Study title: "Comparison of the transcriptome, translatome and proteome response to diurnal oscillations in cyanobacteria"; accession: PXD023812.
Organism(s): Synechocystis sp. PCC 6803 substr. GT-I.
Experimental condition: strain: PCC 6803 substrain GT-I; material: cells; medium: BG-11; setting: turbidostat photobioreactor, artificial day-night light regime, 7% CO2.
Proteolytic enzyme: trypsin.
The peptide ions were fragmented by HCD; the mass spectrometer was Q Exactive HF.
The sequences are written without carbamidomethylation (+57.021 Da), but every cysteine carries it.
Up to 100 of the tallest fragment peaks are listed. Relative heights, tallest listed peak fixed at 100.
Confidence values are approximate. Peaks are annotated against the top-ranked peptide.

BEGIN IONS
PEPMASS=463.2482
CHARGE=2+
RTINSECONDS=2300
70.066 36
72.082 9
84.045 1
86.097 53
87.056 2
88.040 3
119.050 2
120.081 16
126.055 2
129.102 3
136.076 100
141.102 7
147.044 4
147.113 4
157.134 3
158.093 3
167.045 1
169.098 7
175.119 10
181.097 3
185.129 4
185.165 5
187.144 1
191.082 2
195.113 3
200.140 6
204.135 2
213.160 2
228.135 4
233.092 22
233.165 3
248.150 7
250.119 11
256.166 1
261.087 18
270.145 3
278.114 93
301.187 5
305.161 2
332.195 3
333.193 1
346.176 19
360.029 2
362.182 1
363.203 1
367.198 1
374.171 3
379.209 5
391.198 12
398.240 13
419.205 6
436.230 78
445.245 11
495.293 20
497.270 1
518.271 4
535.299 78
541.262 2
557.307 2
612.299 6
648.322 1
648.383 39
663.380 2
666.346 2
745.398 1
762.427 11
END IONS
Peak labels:
175.12 → y1 +R
379.21 → y3 +GF
436.23 → y4 +G
535.30 → y5 +V
648.38 → y6 +I
762.43 → y7 +N
278.11 → b2 +YN
391.20 → b3 +I
158.09 → y1-17
305.16 → y2-17
362.18 → y3-17
419.21 → y4-17
518.27 → y5-17
745.40 → y7-17
261.09 → b2-17
374.17 → b3-17
250.12 → a2
363.20 → a3
185.17 → int IV-28
200.14 → int NI-28
213.16 → int IV
228.14 → int NI
72.08 → Imm-V
86.10 → Imm-L/I
87.06 → Imm-N
120.08 → Imm-F
136.08 → Imm-Y
First choice: YNIVGGFR
Match probability: 99%
Close rivals: n/a
Elemental formula: C43H64N12O11
Calculated mass: 924.4818 Da
Share of listed intensity explained: 73%
Bonds covered: 6 of 7
Measured neutral mass: 924.482 Da